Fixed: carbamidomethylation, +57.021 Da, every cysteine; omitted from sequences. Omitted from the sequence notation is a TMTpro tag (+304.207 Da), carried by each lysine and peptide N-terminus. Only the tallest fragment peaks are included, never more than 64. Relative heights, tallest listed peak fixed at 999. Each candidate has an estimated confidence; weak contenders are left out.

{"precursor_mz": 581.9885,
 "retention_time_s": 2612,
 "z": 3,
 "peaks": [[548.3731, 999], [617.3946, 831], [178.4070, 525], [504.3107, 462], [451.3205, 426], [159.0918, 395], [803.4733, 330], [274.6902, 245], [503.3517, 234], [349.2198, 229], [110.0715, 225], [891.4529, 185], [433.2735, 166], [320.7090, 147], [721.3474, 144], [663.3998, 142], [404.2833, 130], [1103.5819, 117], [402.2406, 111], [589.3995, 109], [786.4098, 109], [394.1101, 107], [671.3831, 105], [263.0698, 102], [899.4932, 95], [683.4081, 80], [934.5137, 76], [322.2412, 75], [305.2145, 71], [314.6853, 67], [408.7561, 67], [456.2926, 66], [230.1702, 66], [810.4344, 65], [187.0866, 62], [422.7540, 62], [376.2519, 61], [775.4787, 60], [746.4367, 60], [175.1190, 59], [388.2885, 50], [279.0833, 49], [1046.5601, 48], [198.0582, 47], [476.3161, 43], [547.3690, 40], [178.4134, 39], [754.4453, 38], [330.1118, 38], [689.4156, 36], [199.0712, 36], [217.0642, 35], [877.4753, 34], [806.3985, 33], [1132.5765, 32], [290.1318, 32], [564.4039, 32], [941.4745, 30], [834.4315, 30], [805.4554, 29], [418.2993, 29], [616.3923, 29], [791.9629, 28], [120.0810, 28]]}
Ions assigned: 451.3205: y1 +K, 548.3731: y2 +P, 274.6902: y2++, 663.3998: y3 +D, 810.4344: y4 +M(ox), 941.4745: y5 +M, 433.2735: b1 +Q, 504.3107: b2 +A, 617.3946: b3 +I, 803.4733: b4 +W, 934.5137: b5 +M, 746.4367: y4-CH4SO, 877.4753: y5-CH4SO, 1132.5765: b7-CH4SO, 476.3161: a2, 589.3995: a3, 775.4787: a4, 263.0698: internal M(ox)D, 279.0833: internal MM(ox), 394.1101: internal MM(ox)D, 159.0918: immonium W, 305.2145: tag ion
Interpretation: QAIWMM(ox)DPK, probability 0.99
Modified residues: oxidation on M6; Calculated monoisotopic mass: 1742.9345 Da; Bonds covered: 8 of 8; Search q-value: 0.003; From protein: Heat shock protein 75 kDa, mitochondrial (TRAP1, Q12931); Residues: 296-304; Specificity: one end was not made by the enzyme

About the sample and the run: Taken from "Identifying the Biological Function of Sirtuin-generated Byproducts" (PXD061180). The sample analysed here came from Homo sapiens. The sample: strain: HCT116; material: cell lysate; extract: soluble fraction after 48-58 °C heat gradient; multiplexed treatments: water control, O-acetyl-ADP-ribose, ADP-ribose, nicotinamide, NAD, AMP (1 mM each). Digestion of the proteins employed trypsin. Instrument: Orbitrap Fusion Lumos; fragmentation: HCD.